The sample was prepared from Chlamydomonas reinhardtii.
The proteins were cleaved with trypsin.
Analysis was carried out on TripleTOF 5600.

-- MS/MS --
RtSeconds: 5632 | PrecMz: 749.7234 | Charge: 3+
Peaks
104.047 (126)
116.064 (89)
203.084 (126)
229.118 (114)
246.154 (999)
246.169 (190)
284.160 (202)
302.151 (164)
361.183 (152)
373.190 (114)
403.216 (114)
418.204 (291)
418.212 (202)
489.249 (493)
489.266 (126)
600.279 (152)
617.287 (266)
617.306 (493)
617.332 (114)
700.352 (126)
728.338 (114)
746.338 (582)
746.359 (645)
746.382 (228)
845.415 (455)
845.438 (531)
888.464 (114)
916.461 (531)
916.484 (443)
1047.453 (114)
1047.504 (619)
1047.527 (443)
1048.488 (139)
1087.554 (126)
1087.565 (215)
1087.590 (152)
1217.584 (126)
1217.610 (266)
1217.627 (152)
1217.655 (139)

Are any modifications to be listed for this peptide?
Modifications to report: none.

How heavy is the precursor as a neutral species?
The expression (m/z − 1.00728) × 3 evaluates to 2246.148 Da.

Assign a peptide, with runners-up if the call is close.
STLTDSLVAAAGIMAVEQAGDAR
Confidence: 99%

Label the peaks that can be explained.
246.154 -> y2 | 1047.504 -> y10 | 746.338 -> y7 | 916.461 -> y9 | 489.249 -> y5 | 617.306 -> y6 | 845.415 -> y8 | 418.204 -> y4 | 1087.565 -> b12 | 284.160 -> b3-H2O | 302.151 -> GIM internal | 361.183 -> y3 | 600.279 -> y6-NH3 | 203.084 -> MA internal | 700.352 -> b7-H2O | 1217.584 -> y12 | 229.118 -> VE internal | 373.190 -> AGIM internal | 403.216 -> b4 | 728.338 -> y7-H2O | 888.464 -> b9

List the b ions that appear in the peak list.
b4, b9 and b12.